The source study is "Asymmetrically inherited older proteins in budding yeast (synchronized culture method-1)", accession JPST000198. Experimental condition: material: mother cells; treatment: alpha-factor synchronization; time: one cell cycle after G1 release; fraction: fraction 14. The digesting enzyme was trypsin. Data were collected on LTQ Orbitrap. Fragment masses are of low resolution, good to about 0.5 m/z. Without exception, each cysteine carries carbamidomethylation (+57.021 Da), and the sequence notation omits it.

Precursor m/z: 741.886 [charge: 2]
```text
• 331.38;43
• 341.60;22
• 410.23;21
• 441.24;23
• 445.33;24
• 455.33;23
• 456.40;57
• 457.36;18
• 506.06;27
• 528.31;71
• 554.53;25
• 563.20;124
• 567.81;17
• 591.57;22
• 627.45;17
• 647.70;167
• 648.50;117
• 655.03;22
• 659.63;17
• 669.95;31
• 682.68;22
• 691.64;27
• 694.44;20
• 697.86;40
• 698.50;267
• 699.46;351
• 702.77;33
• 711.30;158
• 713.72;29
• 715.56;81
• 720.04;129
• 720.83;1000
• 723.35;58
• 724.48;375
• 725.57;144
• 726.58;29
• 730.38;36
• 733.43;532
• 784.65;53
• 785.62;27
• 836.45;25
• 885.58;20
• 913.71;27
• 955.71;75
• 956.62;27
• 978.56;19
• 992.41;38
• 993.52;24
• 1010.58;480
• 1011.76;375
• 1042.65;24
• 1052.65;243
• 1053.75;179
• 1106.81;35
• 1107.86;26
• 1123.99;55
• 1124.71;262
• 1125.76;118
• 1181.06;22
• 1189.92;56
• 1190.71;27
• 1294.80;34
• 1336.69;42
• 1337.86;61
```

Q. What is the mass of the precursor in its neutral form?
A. 1481.757 Da; that is (m/z − 1.00728) times 2.

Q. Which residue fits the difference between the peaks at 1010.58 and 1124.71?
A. The peaks are 114.13 apart, matching asparagine (N) with residue mass 114.04.

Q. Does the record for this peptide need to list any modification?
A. Yes, namely a heavy SILAC label on K13.

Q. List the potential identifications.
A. TSGINPEHLSFFK[Label:13C(6)], 99%

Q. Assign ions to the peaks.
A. 647.70 [y5+]; 784.65 [y6+]; 913.71 [y7+]; 1010.58 [y8+]; 506.06 [y8++]; 1124.71 [y9+]; 563.20 [y9++]; 1294.80 [y11+]; 691.64 [y12++]; 699.46 [b7+]; 836.45 [b8+]; 1106.81 [y9-H2O+]; 455.33 [b5-H2O+]; 456.40 [b5-NH3+]; 331.38 [a4+]; 445.33 [a5+]; 457.36 [b5-NH3+ 13C]; 785.62 [y6+ 13C]; 1011.76 [y8+ 13C]; 1107.86 [y9-H2O+ 13C]; 1125.76 [y9+ 13C]

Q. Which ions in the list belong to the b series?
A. b7 and b8.